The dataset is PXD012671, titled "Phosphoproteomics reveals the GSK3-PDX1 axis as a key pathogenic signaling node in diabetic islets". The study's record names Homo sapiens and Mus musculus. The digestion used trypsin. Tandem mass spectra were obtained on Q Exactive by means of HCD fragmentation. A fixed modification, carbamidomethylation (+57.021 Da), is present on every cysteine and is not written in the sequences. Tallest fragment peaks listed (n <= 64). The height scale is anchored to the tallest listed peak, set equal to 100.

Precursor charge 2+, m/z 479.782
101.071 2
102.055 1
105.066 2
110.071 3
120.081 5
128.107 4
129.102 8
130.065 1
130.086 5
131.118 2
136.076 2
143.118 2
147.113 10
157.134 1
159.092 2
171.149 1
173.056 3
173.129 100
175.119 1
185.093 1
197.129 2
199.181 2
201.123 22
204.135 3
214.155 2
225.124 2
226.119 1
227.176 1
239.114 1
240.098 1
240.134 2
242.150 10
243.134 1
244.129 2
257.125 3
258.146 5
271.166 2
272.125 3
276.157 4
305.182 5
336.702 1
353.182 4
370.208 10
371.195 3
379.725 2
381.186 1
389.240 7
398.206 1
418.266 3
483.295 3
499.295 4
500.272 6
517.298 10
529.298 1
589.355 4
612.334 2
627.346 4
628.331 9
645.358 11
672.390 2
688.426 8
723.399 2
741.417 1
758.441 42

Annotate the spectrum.
y1 +K = 147.113, y2 +E = 276.157, y3 +L = 389.240, y4 +Q = 517.298, y5 +Q = 645.358, y6 +I = 758.441, y6^2 = 379.725, b2 +SL = 201.123, y1-18 = 129.102, y1-17 = 130.086, y2-18 = 258.146, y4-17 = 500.272, y5-18 = 627.346, y5-17 = 628.331, y6-17 = 741.417, a2 = 173.129, int(LI-28) = 199.181, int(IQ-28) = 214.155, int(LE-18) = 225.124, int(LI) = 227.176, int(IQ) = 242.150, int(LE) = 243.134, int(QQ) = 257.125, int(QLE-18) = 353.182, int(IQQ) = 370.208, int(QLE) = 371.195, int(LIQQ) = 483.295, imm. Q = 101.071, imm. E = 102.055

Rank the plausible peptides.
SLIQQLEK 99%

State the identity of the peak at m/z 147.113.
mz=147.113; ion=y1; description=the last residue (K), charge 1+

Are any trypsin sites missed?
There are none.